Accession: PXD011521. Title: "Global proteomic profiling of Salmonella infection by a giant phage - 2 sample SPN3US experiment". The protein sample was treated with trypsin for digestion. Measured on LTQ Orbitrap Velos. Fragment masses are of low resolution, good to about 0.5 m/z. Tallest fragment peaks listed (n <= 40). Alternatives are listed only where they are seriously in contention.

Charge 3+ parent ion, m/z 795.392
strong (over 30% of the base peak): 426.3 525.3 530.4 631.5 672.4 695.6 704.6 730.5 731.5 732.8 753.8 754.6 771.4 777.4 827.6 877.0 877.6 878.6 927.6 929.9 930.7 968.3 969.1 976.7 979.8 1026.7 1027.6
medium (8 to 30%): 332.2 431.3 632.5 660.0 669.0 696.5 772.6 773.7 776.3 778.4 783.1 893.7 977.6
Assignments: 332.2: y3, 431.3: y4, 530.4: y5, 631.5: y6, 730.5: y7, 731.5: y7 M+1, 754.6: b15²⁺, 877.6: y8, 878.6: y8 M+1, 976.7: y9
Proposed sequence: QATAAVM[Oxidation]VSMDDTAVFVTVVGQK
Certainty: more likely than not, 75%
Competing matches: QATAAVMVSM[Oxidation]DDTAVFVTVVGQK (less likely, 15%)
Localization is not certain.
Precursor neutral mass: 2383.154 Da